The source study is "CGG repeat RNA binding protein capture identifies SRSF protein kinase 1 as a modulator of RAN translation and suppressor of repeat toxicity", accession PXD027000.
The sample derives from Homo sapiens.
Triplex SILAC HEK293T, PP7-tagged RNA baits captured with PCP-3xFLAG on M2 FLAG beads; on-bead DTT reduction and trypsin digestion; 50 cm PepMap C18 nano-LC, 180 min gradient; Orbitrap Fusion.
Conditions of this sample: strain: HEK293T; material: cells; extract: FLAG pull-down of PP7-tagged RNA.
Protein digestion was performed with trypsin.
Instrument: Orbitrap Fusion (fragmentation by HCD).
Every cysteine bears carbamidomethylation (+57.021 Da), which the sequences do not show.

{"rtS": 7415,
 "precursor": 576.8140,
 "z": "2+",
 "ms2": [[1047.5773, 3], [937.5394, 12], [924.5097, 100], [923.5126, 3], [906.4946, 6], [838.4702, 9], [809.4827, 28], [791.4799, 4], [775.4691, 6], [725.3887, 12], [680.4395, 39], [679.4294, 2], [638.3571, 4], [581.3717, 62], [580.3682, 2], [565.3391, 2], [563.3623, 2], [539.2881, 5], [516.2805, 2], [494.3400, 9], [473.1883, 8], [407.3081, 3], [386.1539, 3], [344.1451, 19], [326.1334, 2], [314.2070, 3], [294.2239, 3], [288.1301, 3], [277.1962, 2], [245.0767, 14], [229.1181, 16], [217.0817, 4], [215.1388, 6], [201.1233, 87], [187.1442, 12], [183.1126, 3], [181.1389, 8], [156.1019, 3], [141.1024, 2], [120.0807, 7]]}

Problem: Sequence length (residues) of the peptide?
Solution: Residues: 10.

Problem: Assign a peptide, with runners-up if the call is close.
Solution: DIDEVSSLLR[Label:13C(6)]
Certainty: very strong
Alternatives: none in contention

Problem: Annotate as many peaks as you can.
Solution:
m/z 181.14: y1+
m/z 294.22: y2+
m/z 407.31: y3+
m/z 494.34: y4+
m/z 581.37: y5+
m/z 680.44: y6+
m/z 809.48: y7+
m/z 924.51: y8+
m/z 229.12: b2+
m/z 344.15: b3+
m/z 473.19: b4+
m/z 277.20: y2-NH3+
m/z 563.36: y5-H2O+
m/z 791.48: y7-H2O+
m/z 906.49: y8-H2O+
m/z 326.13: b3-H2O+
m/z 201.12: a2+
m/z 217.08: internal-DE-CO
m/z 245.08: internal-DE
m/z 314.21: internal-SLL

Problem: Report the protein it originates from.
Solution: T-complex protein 1 subunit theta (CCT8, P50990), residues 156 to 165.

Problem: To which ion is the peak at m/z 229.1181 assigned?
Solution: That peak, m/z 229.1181, is b2+: the first 2 residues (DI), charge 1+.

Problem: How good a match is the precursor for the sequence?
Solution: The m/z should be 576.8137 in theory, so the error is +0.4 ppm.

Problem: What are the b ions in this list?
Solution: b2, b3 and b4.